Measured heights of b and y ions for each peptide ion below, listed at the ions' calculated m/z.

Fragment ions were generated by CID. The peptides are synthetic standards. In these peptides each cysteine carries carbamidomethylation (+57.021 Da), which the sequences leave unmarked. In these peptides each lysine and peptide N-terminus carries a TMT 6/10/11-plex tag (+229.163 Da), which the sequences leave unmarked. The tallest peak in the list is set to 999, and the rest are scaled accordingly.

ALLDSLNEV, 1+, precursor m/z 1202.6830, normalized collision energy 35
414.291;130 [b(2)] 527.375;170 [b(3)] 642.402;999 [b(4)] 729.434;330 [b(5)] 842.518;340 [b(6)]
902.483;10 [y(8)] 956.561;450 [b(7)] 1085.604;949 [b(8)]

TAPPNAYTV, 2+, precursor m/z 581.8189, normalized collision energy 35
219.134;384 [y(2)] 382.197;307 [y(3)] 402.255;307 [b(2)] 499.308;154 [b(3)] 567.277;231 [y(5)]
710.403;77 [b(5)] 761.383;307 [y(7)] 781.441;615 [b(6)] 944.504;999 [b(7)]

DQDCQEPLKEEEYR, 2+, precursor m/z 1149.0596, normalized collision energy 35
338.182;40 [y(2)] 345.197;70 [b(1)] 467.225;60 [y(3)] 473.256;60 [b(2)] 588.283;759 [b(3)]
596.267;140 [y(4)] 646.856;50 [y(8) 2+] 725.310;120 [y(5)] 748.313;40 [b(4)] 775.407;30 [y(10) 2+]
786.908;60 [b(9) 2+] 851.430;70 [b(10) 2+] 855.422;999 [y(11) 2+] 876.372;360 [b(5)] 912.935;50 [y(12) 2+]
915.951;30 [b(11) 2+] 976.965;979 [y(13) 2+] 980.472;40 [b(12) 2+] 1005.414;609 [b(6)] 1062.004;260 [b(13) 2+]
1082.568;170 [y(6)] 1102.467;30 [b(7)] 1195.652;20 [y(7)] 1215.551;60 [b(8)] 1292.705;829 [y(8)]
1421.747;110 [y(9)] 1549.806;20 [y(10)] 1572.809;100 [b(9)] 1701.852;130 [b(10)] 1709.837;729 [y(11)]
1824.864;40 [y(12)] 1830.894;130 [b(11)] 1952.922;70 [y(13)] 1959.937;70 [b(12)]

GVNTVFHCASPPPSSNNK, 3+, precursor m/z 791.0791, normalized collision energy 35
376.276;80 [y(1)] 438.243;110 [y(6) 2+] 486.769;310 [y(7) 2+] 490.319;30 [y(2)] 492.777;170 [b(7) 2+]
500.303;10 [b(3)] 535.296;999 [y(8) 2+] 572.792;240 [b(8) 2+] 601.351;50 [b(4)] 604.362;60 [y(3)]
608.311;210 [b(9) 2+] 614.330;10 [y(10) 2+] 651.827;490 [b(10) 2+] 691.394;200 [y(4)] 700.419;250 [b(5)]
748.880;50 [b(12) 2+] 762.875;110 [y(12) 2+] 778.426;50 [y(5)] 836.409;30 [y(13) 2+] 840.922;20 [b(14) 2+]
847.488;230 [b(6)] 875.478;190 [y(6)] 884.438;10 [b(15) 2+] 941.459;30 [b(16) 2+] 972.531;320 [y(7)]
984.546;100 [b(7)] 998.481;30 [b(17) 2+] 1069.584;709 [y(8)] 1144.577;10 [b(8)] 1156.616;170 [y(9)]
1215.614;40 [b(9)] 1227.653;70 [y(10)] 1302.646;370 [b(10)] 1387.684;40 [y(11)]

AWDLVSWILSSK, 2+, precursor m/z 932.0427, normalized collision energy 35
301.207;97 [b(1)] 376.276;439 [y(1)] 463.308;122 [y(2)] 487.287;97 [b(2)] 525.313;24 [y(7) 2+]
550.340;244 [y(3)] 602.314;999 [b(3)] 663.424;341 [y(4)] 688.903;73 [y(10) 2+] 715.398;292 [b(4)]
776.508;390 [y(5)] 781.943;49 [y(11) 2+] 814.466;390 [b(5)] 901.498;414 [b(6)] 962.587;122 [y(6)]
1049.619;439 [y(7)] 1087.577;122 [b(7)] 1148.688;171 [y(8)] 1200.661;171 [b(8)] 1261.772;487 [y(9)]
1313.745;122 [b(9)] 1376.799;97 [y(10)] 1400.778;73 [b(10)] 1487.810;122 [b(11)] 1562.878;73 [y(11)]